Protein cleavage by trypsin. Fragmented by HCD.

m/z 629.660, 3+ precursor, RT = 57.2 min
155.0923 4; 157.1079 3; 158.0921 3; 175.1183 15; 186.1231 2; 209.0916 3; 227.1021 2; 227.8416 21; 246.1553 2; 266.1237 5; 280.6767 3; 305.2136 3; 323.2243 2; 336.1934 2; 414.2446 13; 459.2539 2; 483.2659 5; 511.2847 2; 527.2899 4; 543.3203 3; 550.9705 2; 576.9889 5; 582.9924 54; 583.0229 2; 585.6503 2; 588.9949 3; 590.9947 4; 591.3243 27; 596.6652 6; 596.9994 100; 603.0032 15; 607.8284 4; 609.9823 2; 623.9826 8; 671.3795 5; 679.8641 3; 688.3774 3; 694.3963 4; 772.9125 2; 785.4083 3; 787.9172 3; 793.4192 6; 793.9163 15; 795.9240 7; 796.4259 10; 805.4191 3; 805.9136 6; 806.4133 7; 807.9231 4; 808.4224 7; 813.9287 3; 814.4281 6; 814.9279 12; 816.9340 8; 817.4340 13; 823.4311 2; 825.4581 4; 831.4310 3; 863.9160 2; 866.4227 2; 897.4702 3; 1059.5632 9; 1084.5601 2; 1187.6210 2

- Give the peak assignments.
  {"y1-H2O": 157.1079, "y1-NH3": 158.0921, "y1": 175.1183, "y2": 246.1553, "cleaved tag": 305.2136, "b3^2+": 336.1934, "y4": 414.2446, "y5-H3PO4": 483.2659, "y9-H3PO4^2+": 511.2847, "b6^2+": 527.2899, "b2": 543.3203, "p-H3PO4^3+": 596.9994, "p-NH3^3+": 623.9826, "b3": 671.3795, "b9-H3PO4^2+": 688.3774, "b5": 897.4702}

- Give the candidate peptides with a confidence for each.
    [TMTpro]-THQPERPRS[Phospho]PAAR	99%

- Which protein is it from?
  Zinc finger protein 219 (ZNF219, Q9P2Y4), residues 106 to 118.

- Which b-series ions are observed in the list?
  b2, b3, b5 and b6.

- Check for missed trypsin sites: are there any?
  Yes; the enzyme missed 1, after R8.

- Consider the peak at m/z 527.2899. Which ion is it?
  The ion b6^2+ gives the peak at m/z 527.2899; it corresponds to the first 6 residues (THQPER), charge 2+.